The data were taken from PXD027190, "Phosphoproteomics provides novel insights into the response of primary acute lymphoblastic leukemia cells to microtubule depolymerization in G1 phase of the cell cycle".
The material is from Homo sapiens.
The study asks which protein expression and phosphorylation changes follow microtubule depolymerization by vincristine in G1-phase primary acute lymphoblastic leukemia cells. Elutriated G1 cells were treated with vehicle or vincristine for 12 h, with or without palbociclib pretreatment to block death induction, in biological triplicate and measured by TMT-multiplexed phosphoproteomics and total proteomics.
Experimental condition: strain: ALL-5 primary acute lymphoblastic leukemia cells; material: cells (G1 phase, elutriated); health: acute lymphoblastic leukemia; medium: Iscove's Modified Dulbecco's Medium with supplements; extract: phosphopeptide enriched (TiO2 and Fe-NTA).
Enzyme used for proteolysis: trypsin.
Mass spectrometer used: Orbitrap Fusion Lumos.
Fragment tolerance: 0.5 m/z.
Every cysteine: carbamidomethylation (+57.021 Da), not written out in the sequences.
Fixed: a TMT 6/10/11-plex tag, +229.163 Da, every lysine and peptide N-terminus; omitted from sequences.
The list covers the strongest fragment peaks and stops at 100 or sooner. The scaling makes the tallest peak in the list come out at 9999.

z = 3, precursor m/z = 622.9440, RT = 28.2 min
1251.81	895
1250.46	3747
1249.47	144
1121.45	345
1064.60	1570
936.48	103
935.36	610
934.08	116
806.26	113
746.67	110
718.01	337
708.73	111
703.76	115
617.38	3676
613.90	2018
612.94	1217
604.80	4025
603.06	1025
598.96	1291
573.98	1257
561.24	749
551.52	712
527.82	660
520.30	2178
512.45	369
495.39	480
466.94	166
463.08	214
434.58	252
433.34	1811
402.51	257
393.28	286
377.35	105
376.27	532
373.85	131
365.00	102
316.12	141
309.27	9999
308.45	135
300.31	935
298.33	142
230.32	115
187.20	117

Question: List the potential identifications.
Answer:
* LT[+79.9663]S[+79.9663]DEEGEPSGK, probability 0.99

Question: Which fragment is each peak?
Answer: 300.31 is y4-H2O++; 309.27 is y4++; 376.27 is y1+; 377.35 is y1+ isotope; 393.28 is y6-H2O++; 402.51 is y6++; 433.34 is y2+; 512.45 is b7-H3PO4++; 520.30 is y3+; 561.24 is b7++; 617.38 is y4+; 718.01 is b10++; 935.36 is b5+; 936.48 is b5+ isotope; 1121.45 is b7+; 1249.47 is b9-H3PO4+; 1250.46 is b8+

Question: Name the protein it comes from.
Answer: RNA polymerase-associated protein LEO1 (LEO1, Q8WVC0), residues 628 to 639.

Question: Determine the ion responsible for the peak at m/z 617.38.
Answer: The peak at m/z 617.38 is y4+: the last 4 residues (PSGK), charge 1+.

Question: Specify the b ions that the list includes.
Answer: b5, b7, b8 and b10.

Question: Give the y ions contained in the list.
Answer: y1, y2, y3, y4 and y6.